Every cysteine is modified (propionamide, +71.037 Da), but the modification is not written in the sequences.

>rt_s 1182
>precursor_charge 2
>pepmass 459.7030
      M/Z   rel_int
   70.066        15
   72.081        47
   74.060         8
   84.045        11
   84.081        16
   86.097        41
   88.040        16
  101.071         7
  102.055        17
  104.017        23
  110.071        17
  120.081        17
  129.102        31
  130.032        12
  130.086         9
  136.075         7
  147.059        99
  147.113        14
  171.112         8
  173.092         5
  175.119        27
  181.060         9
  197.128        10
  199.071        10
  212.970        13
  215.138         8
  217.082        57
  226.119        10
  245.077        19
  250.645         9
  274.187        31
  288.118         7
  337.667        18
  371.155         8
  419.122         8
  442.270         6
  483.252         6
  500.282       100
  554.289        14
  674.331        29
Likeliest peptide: DECPEVR
ID confidence: leaning
Neutral mass: 917.391 Da
What each peak is: 500.282 (y4) | 217.082 (a2) | 72.081 (imm V) | 274.187 (y2) | 674.331 (y5) | 175.119 (y1) | 245.077 (b2) | 337.667 (y5^2+) | 102.055 (imm E) | 88.040 (a1) | 70.066 (imm P) | 84.045 (imm E-18) | 250.645 (y4^2+) | 419.122 (b3) | 483.252 (y4-17)

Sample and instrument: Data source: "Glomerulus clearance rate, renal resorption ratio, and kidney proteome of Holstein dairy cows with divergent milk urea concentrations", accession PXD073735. Taxonomy: Bos taurus. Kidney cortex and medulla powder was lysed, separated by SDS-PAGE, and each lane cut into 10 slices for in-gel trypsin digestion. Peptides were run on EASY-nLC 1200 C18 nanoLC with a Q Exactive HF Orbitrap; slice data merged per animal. The sample: strain: German Holstein; material: kidney cortex and medulla; medium: total mixed ration, 15% crude protein. Proteins were digested with trypsin. Which instrument? Q Exactive HF.